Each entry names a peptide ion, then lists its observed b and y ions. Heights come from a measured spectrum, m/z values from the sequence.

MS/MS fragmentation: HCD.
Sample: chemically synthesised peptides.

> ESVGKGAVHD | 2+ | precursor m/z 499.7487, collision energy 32
134.045;1.1 "y(1)"
217.082;26.7 "b(2)"
271.104;100.0 "y(2)"
313.666;5.3 "y(6)++"
342.177;24.3 "y(7)++"
370.172;13.7 "y(3)"
391.711;31.6 "y(8)++"
433.230;20.3 "b(9)++"
435.227;33.0 "y(9)++"
441.209;6.6 "y(4)"
498.231;64.0 "y(5)"
558.288;2.5 "b(6)"
626.326;16.5 "y(6)"
629.325;6.4 "b(7)"
683.347;91.2 "y(7)"
728.394;20.6 "b(8)"
782.416;22.7 "y(8)"
869.448;7.2 "y(9)"

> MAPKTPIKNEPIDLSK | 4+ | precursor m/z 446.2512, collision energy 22
147.113;20.9 "y(1)"
203.085;24.5 "b(2)"
234.145;11.4 "y(2)"
336.700;8.7 "y(6)++"
347.229;17.8 "y(3)"
403.222;22.7 "b(11)+++"
418.575;7.9 "y(11)+++"
428.233;15.0 "b(4)"
434.260;9.6 "b(8)++"
452.257;7.4 "y(12)+++"
458.243;10.8 "y(8)++"
462.256;96.3 "y(4)"
522.290;14.9 "y(9)++"
527.307;100.0 "y(14)+++"
550.986;47.6 "y(15)+++"
555.802;28.2 "b(10)++"
575.340;9.7 "y(5)"
604.329;42.4 "b(11)++"
627.359;21.2 "y(11)++"
672.393;8.2 "y(6)"
677.882;13.5 "y(12)++"
718.384;6.3 "b(13)++"

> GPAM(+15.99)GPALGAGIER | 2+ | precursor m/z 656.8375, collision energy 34
155.081;39.8 "b(2)"
175.119;16.9 "y(1)"
226.119;52.0 "b(3)"
304.162;5.4 "y(2)"
373.154;25.2 "b(4)"
417.246;1.7 "y(3)"
430.175;6.6 "b(5)"
442.253;9.9 "y(9)++"
470.764;1.8 "y(10)++"
474.267;10.6 "y(4)"
527.228;0.4 "b(6)"
544.282;4.3 "y(11)++"
545.304;8.5 "y(5)"
579.800;0.8 "y(12)++"
598.265;1.9 "b(7)"
602.326;65.5 "y(6)"
628.327;9.1 "y(13)++"
711.349;2.1 "b(8)"
715.410;24.7 "y(7)"
768.371;0.4 "b(9)"
786.447;10.3 "y(8)"
839.408;0.5 "b(10)"
883.500;64.1 "y(9)"
896.429;0.5 "b(11)"
940.521;100.0 "y(10)"
1087.556;9.7 "y(11)"
1158.594;11.0 "y(12)"

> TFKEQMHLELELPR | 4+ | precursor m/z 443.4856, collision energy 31
136.589;8.7 "y(2)++"
175.119;36.7 "y(1)"
193.132;1.1 "y(3)++"
249.123;6.8 "b(2)"
272.172;100.0 "y(2)"
385.256;27.8 "y(3)"
435.258;13.9 "y(7)++"
451.713;14.1 "b(7)++"
503.788;1.7 "y(8)++"
506.261;1.9 "b(4)"
508.255;10.4 "b(8)++"
514.298;16.6 "y(4)"
557.296;1.8 "y(13)+++"
572.776;35.4 "b(9)++"
627.382;7.0 "y(5)"
629.318;9.7 "b(10)++"
634.320;1.9 "b(5)"
693.840;4.7 "b(11)++"
756.425;2.1 "y(6)"
902.419;4.2 "b(7)"

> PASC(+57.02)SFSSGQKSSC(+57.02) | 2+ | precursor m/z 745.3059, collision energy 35
169.097;100.0 "b(2)"
179.048;69.8 "y(1)"
256.129;52.6 "b(3)"
266.081;31.5 "y(2)"
353.113;8.1 "y(3)"
416.160;11.3 "b(4)"
481.208;56.3 "y(4)"
503.192;11.4 "b(5)"
612.769;12.5 "b(12)++"
650.260;9.9 "b(6)"
666.288;24.6 "y(6)"
753.320;18.4 "y(7)"
840.352;26.8 "y(8)"
987.420;16.2 "y(9)"
1074.452;23.4 "y(10)"
1234.483;10.8 "y(11)"
1321.515;18.0 "y(12)"
1392.552;14.1 "y(13)"

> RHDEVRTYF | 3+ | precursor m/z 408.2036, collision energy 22
147.587;6.7 "b(2)++"
166.086;43.4 "y(1)"
205.101;11.3 "b(3)++"
269.622;13.3 "b(4)++"
294.167;5.4 "b(2)"
319.156;1.7 "b(5)++"
329.150;1.9 "y(2)"
397.207;7.5 "b(6)++"
409.194;5.5 "b(3)"
447.731;14.0 "b(7)++"
529.262;100.0 "b(8)++"
538.237;6.5 "b(4)"
586.298;9.8 "y(4)"
685.367;13.9 "y(5)"
814.409;7.8 "y(6)"
929.436;3.9 "y(7)"

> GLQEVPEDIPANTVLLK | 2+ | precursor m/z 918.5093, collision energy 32
147.113;3.7 "y(1)"
171.113;13.3 "b(2)"
299.171;34.3 "b(3)"
373.281;4.7 "y(3)"
428.214;47.6 "b(4)"
472.349;2.5 "y(4)"
527.282;14.7 "b(5)"
573.397;3.4 "y(5)"
655.372;5.8 "y(12)++"
687.440;4.1 "y(6)"
855.530;50.1 "y(8)"
968.614;11.2 "y(9)"
1083.641;5.9 "y(10)"
1212.683;3.4 "y(11)"
1309.736;100.0 "y(12)"
1408.805;4.6 "y(13)"

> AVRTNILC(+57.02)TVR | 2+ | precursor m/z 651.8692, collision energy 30
171.113;22.8 "b(2)"
175.119;100.0 "y(1)"
274.187;6.7 "y(2)"
327.214;27.5 "b(3)"
375.235;18.7 "y(3)"
384.740;6.1 "b(7)++"
464.755;3.8 "b(8)++"
515.279;6.5 "b(9)++"
535.266;23.8 "y(4)"
542.305;4.0 "b(5)"
566.816;12.6 "y(9)++"
648.350;52.7 "y(5)"
655.389;38.5 "b(6)"
761.434;21.6 "y(6)"
768.473;44.7 "b(7)"
875.477;37.5 "y(7)"
928.503;30.7 "b(8)"
976.524;92.4 "y(8)"
1029.551;34.6 "b(9)"
1128.619;47.3 "b(10)"

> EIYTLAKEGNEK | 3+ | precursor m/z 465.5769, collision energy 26
147.113;5.4 "y(1)"
243.134;3.1 "b(2)"
276.155;0.7 "y(2)"
352.682;5.9 "y(6)++"
388.201;21.5 "y(7)++"
444.743;44.2 "y(8)++"
447.220;6.4 "y(4)"
495.267;78.9 "y(9)++"
576.262;12.4 "y(5)"
576.798;100.0 "y(10)++"
633.340;5.5 "y(11)++"
704.357;11.1 "y(6)"
775.394;19.9 "y(7)"
888.479;7.7 "y(8)"
989.526;1.2 "y(9)"

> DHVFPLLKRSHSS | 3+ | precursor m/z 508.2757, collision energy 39
106.050;52.9 "y(1)"
127.050;2.9 "b(2)++"
193.082;13.7 "y(2)"
209.090;4.8 "y(4)++"
253.093;100.0 "b(2)"
287.141;3.7 "y(5)++"
352.162;33.4 "b(3)"
417.173;3.5 "y(4)"
464.272;9.2 "y(8)++"
499.230;15.5 "b(4)"
512.799;32.7 "y(9)++"
573.274;8.5 "y(5)"
586.333;11.4 "y(10)++"
701.369;16.8 "y(6)"
814.453;24.8 "y(7)"
927.537;9.7 "y(8)"
1024.590;10.7 "y(9)"

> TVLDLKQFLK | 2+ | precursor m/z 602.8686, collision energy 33
147.113;24.0 "y(1)"
201.123;78.8 "b(2)"
260.197;8.9 "y(2)"
314.207;5.1 "b(3)"
332.213;0.9 "y(5)++"
388.755;15.4 "y(6)++"
407.265;10.6 "y(3)"
429.234;11.8 "b(4)"
446.269;12.5 "y(7)++"
502.811;57.6 "y(8)++"
535.324;22.7 "y(4)"
542.318;3.1 "b(5)"
552.345;13.0 "y(9)++"
663.419;24.8 "y(5)"
670.413;1.4 "b(6)"
776.503;34.3 "y(6)"
798.472;6.8 "b(7)"
891.530;59.8 "y(7)"
945.540;7.3 "b(8)"
1004.614;100.0 "y(8)"
1058.625;2.7 "b(9)"
1103.682;1.6 "y(9)"

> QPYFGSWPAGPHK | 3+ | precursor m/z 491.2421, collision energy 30
147.113;8.0 "y(1)"
226.119;2.0 "b(2)"
303.672;39.3 "y(6)++"
381.224;7.1 "y(3)"
396.711;4.9 "y(7)++"
438.246;19.5 "y(4)"
468.738;7.4 "y(9)++"
509.283;26.3 "y(5)"
542.272;5.9 "y(10)++"
606.336;100.0 "y(6)"
623.804;1.2 "y(11)++"
663.307;12.1 "b(12)++"
680.304;4.5 "b(6)"
792.415;5.6 "y(7)"
866.383;1.1 "b(7)"
879.447;3.0 "y(8)"
936.469;9.4 "y(9)"
1083.537;0.9 "y(10)"

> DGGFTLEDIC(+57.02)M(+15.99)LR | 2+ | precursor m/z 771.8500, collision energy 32
173.056;22.1 "b(2)"
175.119;20.9 "y(1)"
230.077;85.9 "b(3)"
288.203;12.0 "y(2)"
377.146;17.4 "b(4)"
435.238;12.5 "y(3)"
476.715;0.7 "y(7)++"
478.193;25.4 "b(5)"
533.257;1.9 "y(8)++"
583.781;0.8 "y(9)++"
591.277;5.3 "b(6)"
595.269;45.7 "y(4)"
657.315;1.4 "y(10)++"
708.353;36.3 "y(5)"
720.320;2.6 "b(7)"
823.380;61.6 "y(6)"
835.347;1.8 "b(8)"
952.423;100.0 "y(7)"
1065.507;56.3 "y(8)"
1166.554;49.4 "y(9)"
1313.623;1.5 "y(10)"
1370.644;0.7 "y(11)"

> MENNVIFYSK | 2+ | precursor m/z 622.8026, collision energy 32
147.113;22.9 "y(1)"
234.145;53.5 "y(2)"
261.090;53.4 "b(2)"
375.133;9.6 "b(3)"
397.208;59.1 "y(3)"
489.176;13.7 "b(4)"
544.277;95.8 "y(4)"
588.245;16.5 "b(5)"
657.361;100.0 "y(5)"
756.429;28.3 "y(6)"
870.472;19.5 "y(7)"
984.515;67.5 "y(8)"
1113.557;36.6 "y(9)"